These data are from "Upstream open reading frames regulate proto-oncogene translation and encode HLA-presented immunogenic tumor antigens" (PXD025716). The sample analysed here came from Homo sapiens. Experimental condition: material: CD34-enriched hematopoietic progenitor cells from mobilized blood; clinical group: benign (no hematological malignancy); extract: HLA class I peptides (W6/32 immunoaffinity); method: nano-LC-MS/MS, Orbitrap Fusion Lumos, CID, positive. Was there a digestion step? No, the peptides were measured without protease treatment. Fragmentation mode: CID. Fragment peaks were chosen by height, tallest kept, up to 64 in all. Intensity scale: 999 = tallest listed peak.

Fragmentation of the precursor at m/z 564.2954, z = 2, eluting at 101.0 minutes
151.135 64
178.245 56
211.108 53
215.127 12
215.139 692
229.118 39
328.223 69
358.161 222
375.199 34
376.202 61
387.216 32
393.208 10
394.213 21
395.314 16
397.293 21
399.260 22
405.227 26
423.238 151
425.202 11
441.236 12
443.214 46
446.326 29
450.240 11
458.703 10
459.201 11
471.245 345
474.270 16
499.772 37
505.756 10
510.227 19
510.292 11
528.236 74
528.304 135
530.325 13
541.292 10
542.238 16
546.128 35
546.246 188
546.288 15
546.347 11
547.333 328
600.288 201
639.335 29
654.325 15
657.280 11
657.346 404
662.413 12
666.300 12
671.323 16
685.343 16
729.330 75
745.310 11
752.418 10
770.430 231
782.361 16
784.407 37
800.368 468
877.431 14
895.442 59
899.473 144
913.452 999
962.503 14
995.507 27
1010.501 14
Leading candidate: [+42.0106]-SVELEEALPV
Reliability: 99%
Modifications: acetylation on the N-terminus
Precursor mass error: +0.4 ppm
Intensity explained: 74%
Protein: Histone H1.10 (H1-10, Q92522)
Residues: 2-11
Species: Homo sapiens
Precursor neutral mass: 1126.576 Da
Ion assignments:
m/z 211.11: b2-H2O
m/z 215.14: y2
m/z 229.12: b2
m/z 328.22: y3
m/z 358.16: b3
m/z 399.26: y4
m/z 443.21: LEEA internal
m/z 471.25: b4
m/z 510.29: y5-H2O
m/z 528.30: y5
m/z 600.29: b5
m/z 639.34: y6-H2O
m/z 657.35: y6
m/z 729.33: b6
m/z 752.42: y7-H2O
m/z 770.43: y7
m/z 782.36: b7-H2O
m/z 800.37: b7
m/z 895.44: b8-H2O
m/z 899.47: y8
m/z 913.45: b8
m/z 1010.50: b9